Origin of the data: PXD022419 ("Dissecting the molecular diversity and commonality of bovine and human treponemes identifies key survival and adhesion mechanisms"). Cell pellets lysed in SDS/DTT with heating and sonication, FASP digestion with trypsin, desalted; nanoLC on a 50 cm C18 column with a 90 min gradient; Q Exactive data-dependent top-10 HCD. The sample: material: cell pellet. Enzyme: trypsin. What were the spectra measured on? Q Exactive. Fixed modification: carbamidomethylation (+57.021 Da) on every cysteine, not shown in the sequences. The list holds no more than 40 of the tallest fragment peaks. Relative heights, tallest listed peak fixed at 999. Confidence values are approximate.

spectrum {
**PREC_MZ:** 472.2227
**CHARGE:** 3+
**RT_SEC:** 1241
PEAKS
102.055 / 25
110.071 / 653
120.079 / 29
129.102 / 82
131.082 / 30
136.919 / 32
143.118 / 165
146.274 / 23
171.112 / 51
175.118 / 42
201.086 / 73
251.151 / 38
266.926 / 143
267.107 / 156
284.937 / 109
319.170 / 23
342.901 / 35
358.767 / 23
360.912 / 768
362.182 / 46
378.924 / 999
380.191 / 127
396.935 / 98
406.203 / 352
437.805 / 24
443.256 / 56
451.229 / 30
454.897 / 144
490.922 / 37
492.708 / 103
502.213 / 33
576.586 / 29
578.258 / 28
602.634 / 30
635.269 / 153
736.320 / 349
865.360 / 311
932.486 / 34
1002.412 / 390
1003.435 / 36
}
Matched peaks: y1 = 175.118, y3 = 319.170, y4 = 406.203, y7 = 635.269, y8 = 736.320, y9 = 865.360, y10 = 1002.412, b2 = 171.112, y10-H2O++ = 492.708, a2 = 143.118, int AE = 201.086, int IH = 251.151, int HE = 267.107, int EIH-H2O = 362.182, int EIH = 380.191, int AEIH = 451.229, imm(E) = 102.055, imm(H) = 110.071
Proposed peptides:
- VAEIHETGGDSGSR	high
Modifications: none
Monoisotopic mass: 1413.6484 Da
Matched intensity: 52%
Backbone bonds with an ion: 8 of 13
From protein: phenylalanine--tRNA ligase (HMPREF9195_00394, A0AA87TFL4)
Position in protein: 328-341